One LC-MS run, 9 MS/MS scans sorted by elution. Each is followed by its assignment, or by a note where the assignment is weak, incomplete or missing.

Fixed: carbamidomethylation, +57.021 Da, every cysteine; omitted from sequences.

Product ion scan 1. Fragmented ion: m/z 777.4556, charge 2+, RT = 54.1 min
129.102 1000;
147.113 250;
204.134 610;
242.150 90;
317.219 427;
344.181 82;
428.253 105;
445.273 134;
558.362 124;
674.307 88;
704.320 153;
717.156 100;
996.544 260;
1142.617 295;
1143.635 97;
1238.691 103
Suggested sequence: LGLKNNDQILQIGK (prob. 90%)
Formula: C68H120N20O21
Matched intensity: 84%
Order not shown by the fragments: L1-K4, N5-I9
Ion assignments: 129.102 y1-H2O; 204.134 y2; 317.219 y3; 1142.617 y10; 996.544 b9; 147.113 y1; 445.273 y4; 558.362 y5; 428.253 y4-NH3; 242.150 internal-QI

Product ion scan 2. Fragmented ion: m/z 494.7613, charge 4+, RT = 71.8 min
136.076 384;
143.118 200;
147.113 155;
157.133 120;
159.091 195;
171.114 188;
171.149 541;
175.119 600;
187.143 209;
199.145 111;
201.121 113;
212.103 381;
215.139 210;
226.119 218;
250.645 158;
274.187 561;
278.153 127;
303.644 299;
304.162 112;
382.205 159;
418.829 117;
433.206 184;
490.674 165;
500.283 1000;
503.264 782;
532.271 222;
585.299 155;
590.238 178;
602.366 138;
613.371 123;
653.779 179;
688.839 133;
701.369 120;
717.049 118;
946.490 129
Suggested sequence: ADGNKVIFTLESPTPQMK (prob. 90%)
Formula: C87H142N22O28S
Matched intensity: 17%
Order not shown by the fragments: A1-V6, I7-T9, L10-S12, P13-T14, P15-Q16
Ion assignments: 503.264 y4; 147.113 y1; 585.299 b6; 946.490 b9; 278.153 y2; 701.369 y6

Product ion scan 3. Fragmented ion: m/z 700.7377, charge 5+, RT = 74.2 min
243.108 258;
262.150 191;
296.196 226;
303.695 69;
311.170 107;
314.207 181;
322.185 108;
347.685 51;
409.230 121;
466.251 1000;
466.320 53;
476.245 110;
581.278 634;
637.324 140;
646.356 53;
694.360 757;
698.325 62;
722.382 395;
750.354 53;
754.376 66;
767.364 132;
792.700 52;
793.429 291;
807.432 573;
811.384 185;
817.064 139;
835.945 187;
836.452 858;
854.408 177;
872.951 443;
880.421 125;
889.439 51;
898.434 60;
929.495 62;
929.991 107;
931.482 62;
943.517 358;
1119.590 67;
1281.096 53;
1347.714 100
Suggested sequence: ALHDNFSIKEGLM(+15.99)TTIHAYTGDQM(+15.99)VLDGPHR (prob. 90%)
Formula: C151H235N43O49S2
Matched intensity: 39%
Order not shown by the fragments: A1-H3, D4-F6, S7-I8, K9-D22, Q23-M24, P29-R31
Ion assignments: 466.251 y4; 694.360 y6; 581.278 y5; 793.429 y7; 811.384 b22+++; 880.421 b8-H2O; 409.230 y3; 322.185 b3; 698.325 b6; 898.434 b8; 347.685 y6++

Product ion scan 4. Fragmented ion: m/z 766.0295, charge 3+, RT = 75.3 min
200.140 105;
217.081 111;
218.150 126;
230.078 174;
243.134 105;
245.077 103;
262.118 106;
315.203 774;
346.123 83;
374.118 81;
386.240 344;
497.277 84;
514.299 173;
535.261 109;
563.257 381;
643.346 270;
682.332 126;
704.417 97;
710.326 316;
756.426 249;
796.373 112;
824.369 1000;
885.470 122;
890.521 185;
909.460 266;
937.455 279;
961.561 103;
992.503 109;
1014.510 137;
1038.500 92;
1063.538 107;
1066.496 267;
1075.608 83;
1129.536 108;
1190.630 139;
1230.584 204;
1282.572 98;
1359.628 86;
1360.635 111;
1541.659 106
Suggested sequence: RDGSFFNIETDEELEQAPAK (prob. 99%)
Formula: C99H150N26O37
Matched intensity: 86%
Order not shown by the fragments: R1-F5, A19-K20
Ion assignments: 824.369 b7; 315.203 y3; 563.257 b5; 386.240 y4; 710.326 b6; 937.455 b8; 643.346 y6; 1066.496 b9; 909.460 a8; 756.426 y7; 1230.584 y11; 514.299 y5; 1014.510 y9; 218.150 y2; 682.332 a6; 885.470 y8; 796.373 a7; 1360.635 y12 isotope; 217.081 internal-TD; 535.261 a5; 1129.536 y10; 262.118 internal-FN; 200.140 y2-H2O; 243.134 internal-IE; 245.077 internal-DE; 1282.572 b11; 1038.500 a9; 1359.628 y12; 497.277 y5-NH3; 346.123 internal-ETD; 374.118 internal-DEE

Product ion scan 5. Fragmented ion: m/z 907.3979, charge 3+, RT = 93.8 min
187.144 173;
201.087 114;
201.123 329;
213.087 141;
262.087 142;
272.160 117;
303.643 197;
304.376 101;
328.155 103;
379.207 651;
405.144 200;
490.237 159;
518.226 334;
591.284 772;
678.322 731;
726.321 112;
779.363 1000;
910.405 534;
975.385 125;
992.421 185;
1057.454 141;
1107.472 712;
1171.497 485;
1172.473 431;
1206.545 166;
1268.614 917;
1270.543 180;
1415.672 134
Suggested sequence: MGTDISCNLGSTNVVNM(+15.99)MTSPDFGR (prob. 90%)
Formula: C109H178N32O41S4
Matched intensity: 65%
Order not shown by the fragments: M1-D4, S6-L9, G10-V14, P21-D22, F23-R25
Ion assignments: 779.363 y7; 591.284 y5; 678.322 y6; 379.207 y3; 910.405 y8; 1171.497 y10; 518.226 b5; 201.123 internal-IS; 405.144 b4; 992.421 b9; 1270.543 y11; 1206.545 y11-CH4SO; 262.087 internal-NM(+15.99); 213.087 internal-PD; 1057.454 y9; 975.385 b9-NH3

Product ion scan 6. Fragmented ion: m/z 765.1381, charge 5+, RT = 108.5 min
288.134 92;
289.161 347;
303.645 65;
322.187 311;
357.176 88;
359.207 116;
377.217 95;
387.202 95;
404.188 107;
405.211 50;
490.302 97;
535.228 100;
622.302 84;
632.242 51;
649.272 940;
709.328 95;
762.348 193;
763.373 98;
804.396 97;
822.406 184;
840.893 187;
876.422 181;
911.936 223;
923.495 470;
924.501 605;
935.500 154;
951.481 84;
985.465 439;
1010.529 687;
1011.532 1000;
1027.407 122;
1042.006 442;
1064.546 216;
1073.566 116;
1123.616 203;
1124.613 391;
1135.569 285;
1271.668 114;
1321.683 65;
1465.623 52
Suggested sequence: AANDHLSILEAWSYDDTPYLHDDGDNMINMDNR (prob. 70%); alternatively AANDHLSILEAWSYNDTPYLHDDGDNMINMDNR at M+1 (prob. 20%)
The fragments do not clearly separate these candidates.
Ion assignments (top candidate): 649.272 y5; 289.161 y2; 1135.569 b11; 1064.546 b10; 762.348 y6; 822.406 b8; 935.500 b9; 404.188 y3; 535.228 y4; 804.396 b8-H2O; 709.328 b7; 622.302 b6; 632.242 y5-NH3

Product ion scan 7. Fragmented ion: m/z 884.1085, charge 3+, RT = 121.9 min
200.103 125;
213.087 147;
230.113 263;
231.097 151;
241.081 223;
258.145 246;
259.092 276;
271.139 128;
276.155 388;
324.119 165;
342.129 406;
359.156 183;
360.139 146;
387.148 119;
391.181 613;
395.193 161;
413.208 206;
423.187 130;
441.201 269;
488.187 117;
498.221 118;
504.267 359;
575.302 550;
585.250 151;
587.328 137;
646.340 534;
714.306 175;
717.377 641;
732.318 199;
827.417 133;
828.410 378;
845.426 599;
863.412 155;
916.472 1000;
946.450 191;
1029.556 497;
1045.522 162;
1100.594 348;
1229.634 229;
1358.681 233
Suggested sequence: EETVGSFITVTQEEALAQAAAIDEK (prob. 99%)
Formula: C114H184N28O44
Matched intensity: 84%
Order not shown by the fragments: V4-I8, T9-Q12, A17-Q18, E24-K25
Ion assignments: 916.472 y9; 717.377 y7; 391.181 y3; 575.302 y5; 646.340 y6; 1029.556 y10; 342.129 b3-H2O; 276.155 y2; 828.410 y8-NH3; 504.267 y4; 1100.594 y11; 259.092 b2; 441.201 b4-H2O; 230.113 internal-TQ; 258.145 y2-H2O; 1358.681 y13; 1229.634 y12; 241.081 b2-H2O; 732.318 b7-H2O; 946.450 b9-H2O; 359.156 internal-TQE; 1045.522 b10-H2O; 863.412 b8; 231.097 a2; 585.250 b6-H2O; 360.139 b3; 827.417 y8-H2O; 271.139 internal-AQA; 200.103 internal-AQ; 387.148 internal-QEE; 498.221 b5-H2O

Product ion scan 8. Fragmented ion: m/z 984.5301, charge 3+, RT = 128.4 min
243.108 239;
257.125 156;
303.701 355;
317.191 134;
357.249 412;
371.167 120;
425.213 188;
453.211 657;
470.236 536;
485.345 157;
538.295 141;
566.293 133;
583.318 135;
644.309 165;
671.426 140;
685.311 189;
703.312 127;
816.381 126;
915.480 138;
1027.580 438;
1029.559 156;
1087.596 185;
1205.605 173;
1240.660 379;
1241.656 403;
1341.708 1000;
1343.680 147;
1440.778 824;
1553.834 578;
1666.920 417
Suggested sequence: GAQNVIISMAGDGALLVTSDATYFAKPIK (prob. 90%)
Formula: C132H215N33O41S
Matched intensity: 62%
Order not shown by the fragments: G1-Q3, I7-A14, S19-A25, P27-K29
Ion assignments: 1341.708 y12; 1440.778 y13; 453.211 b5-NH3; 470.236 b5; 1666.920 y15; 357.249 y3; 1241.656 y24++; 1240.660 y11; 243.108 internal-QN; 485.345 y4; 257.125 b3; 583.318 b6; 566.293 b6-NH3; 371.167 b4

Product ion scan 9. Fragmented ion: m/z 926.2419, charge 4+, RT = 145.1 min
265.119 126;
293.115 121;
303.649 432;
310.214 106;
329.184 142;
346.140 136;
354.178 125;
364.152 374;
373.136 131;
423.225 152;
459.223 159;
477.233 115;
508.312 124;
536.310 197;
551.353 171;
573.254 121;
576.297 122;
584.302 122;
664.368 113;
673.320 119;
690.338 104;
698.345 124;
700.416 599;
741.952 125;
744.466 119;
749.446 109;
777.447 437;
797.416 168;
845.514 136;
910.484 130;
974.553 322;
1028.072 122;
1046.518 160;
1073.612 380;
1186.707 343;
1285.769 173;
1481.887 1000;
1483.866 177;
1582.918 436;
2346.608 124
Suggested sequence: EYALVNLDQLNVFEDGAEVTPVVLVETGIVKAEK (prob. 90%)
Formula: C167H269N39O55
Matched intensity: 56%
Order not shown by the fragments: E1-Y2, L7-Q9, L10-V19, P21-V22, G28-K34
Ion assignments: 1481.887 y14; 1582.918 y15; 1073.612 y10; 364.152 b3; 1186.707 y11; 974.553 y9; 1285.769 y12; 1046.518 b9; 459.223 b4-H2O; 329.184 y3-H2O; 346.140 b3-H2O; 845.514 y8; 373.136 internal-EDGA; 265.119 a2; 576.297 b5; 293.115 b2; 673.320 b6-NH3; 744.466 y7; 477.233 b4; 690.338 b6

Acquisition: The material is from Streptococcus mutans serotype C. Bligh and Dyer protein extraction, trypsin/Lys-C digestion, nanoLC on C18 with a 260 min gradient, Q Exactive HF Orbitrap, label-free, data-dependent acquisition. The enzyme used for digestion was trypsin. These spectra were measured on Q Exactive HF.